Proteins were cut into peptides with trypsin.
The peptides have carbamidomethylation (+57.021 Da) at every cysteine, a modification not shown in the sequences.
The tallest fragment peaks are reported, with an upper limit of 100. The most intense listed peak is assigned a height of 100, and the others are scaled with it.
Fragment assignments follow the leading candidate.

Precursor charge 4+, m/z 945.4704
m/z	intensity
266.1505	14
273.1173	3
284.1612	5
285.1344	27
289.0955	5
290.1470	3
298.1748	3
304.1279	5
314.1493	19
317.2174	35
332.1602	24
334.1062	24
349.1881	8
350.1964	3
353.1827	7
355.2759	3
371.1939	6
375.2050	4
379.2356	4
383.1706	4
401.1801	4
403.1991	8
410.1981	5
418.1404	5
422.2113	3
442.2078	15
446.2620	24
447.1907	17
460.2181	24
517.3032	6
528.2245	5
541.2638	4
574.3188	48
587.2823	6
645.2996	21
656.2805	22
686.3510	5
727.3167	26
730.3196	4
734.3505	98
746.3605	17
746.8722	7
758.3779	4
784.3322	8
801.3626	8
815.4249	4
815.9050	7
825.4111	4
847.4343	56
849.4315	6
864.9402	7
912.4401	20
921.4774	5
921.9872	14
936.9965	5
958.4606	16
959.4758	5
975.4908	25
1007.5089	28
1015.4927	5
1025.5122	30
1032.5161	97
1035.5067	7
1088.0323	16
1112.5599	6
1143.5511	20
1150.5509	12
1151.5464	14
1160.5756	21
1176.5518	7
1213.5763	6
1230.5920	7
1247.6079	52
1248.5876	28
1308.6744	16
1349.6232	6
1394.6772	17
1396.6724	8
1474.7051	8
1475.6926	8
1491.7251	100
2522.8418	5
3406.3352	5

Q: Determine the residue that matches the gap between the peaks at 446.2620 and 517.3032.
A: The residue mass of alanine (A) is 71.0371, which matches the gap of 71.0412.

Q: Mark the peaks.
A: 266.15 -> PSV-H2O internal | 273.12 -> SQG internal | 284.16 -> PSV internal | 285.13 -> b2 | 289.10 -> CGA internal | 298.17 -> LPS internal | 314.15 -> PFS-H2O internal | 317.22 -> y3 | 332.16 -> PFS internal | 334.11 -> SMD internal | 371.19 -> PSVS internal | 401.18 -> SQGQ internal | 418.14 -> CGAE internal | 446.26 -> y4 | 447.19 -> ISMD internal | 460.22 -> PFSQ internal | 517.30 -> y5 | 528.22 -> b4 | 574.32 -> y6 | 645.30 -> PFSQGQ internal | 656.28 -> b5 | 727.32 -> b6 | 734.35 -> y7 | 746.36 -> y14²⁺ | 784.33 -> b7 | 847.43 -> y8 | 864.94 -> b16²⁺ | 912.44 -> b8 | 921.48 -> b17²⁺ | 958.46 -> y9-NH3 | 975.49 -> y9 | 1007.51 -> b9-H2O | 1015.49 -> y10-NH3 | 1025.51 -> b9 | 1032.52 -> y10 | 1088.03 -> b20²⁺ | 1143.55 -> y11-NH3 | 1160.58 -> y11 | 1230.59 -> y12-NH3 | 1247.61 -> y12 | 1308.67 -> b12 | 1394.68 -> y13 | 1474.71 -> y14-NH3 | 1491.73 -> y14

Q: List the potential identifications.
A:
1. HFNEQAGKLPSVSFSVISMDLPFSQGQICGAEGIK (prob. 0.99)

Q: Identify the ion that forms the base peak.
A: The peak at m/z 1491.7251 is y14: the last 14 residues (PFSQGQICGAEGIK), charge 1+.